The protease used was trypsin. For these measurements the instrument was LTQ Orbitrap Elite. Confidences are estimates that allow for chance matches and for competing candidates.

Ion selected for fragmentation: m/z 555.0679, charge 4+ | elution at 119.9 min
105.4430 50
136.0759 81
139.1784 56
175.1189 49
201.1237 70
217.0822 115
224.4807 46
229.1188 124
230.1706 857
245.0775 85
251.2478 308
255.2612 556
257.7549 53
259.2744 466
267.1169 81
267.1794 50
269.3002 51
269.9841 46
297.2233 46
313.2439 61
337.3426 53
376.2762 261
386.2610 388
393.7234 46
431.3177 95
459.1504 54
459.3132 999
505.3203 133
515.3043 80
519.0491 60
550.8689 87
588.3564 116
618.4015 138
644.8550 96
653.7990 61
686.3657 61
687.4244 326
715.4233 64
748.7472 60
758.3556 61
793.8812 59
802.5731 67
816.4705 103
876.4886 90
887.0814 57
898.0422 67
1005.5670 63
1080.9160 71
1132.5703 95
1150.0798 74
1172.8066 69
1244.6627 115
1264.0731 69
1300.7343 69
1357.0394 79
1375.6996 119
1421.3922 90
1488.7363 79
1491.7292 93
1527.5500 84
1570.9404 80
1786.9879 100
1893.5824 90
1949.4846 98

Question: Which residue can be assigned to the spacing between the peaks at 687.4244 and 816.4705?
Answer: Subtraction gives 129.0461, which matches the residue mass of glutamate (E) (129.0426).

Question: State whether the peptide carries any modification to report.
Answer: The answer is yes: a TMT 6/10/11-plex tag on K2 and a TMT 6/10/11-plex tag on K15.

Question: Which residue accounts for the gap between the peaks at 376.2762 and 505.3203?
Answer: The gap comes to 129.0441. The residue that fits is glutamate (E), residue mass 129.0426.

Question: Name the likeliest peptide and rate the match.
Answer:
  TK(tmt)LDELANAREELEK(tmt) [99%]

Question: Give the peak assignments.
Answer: {"b2": 459.3132, "intact tag": 230.1706, "b4": 687.4244, "y1": 376.2762, "y3": 618.4015, "y2": 505.3203, "b5": 816.4705, "y9^2": 644.8550, "a2": 431.3177, "y5": 876.4886, "K(tmt)LDE internal": 715.4233}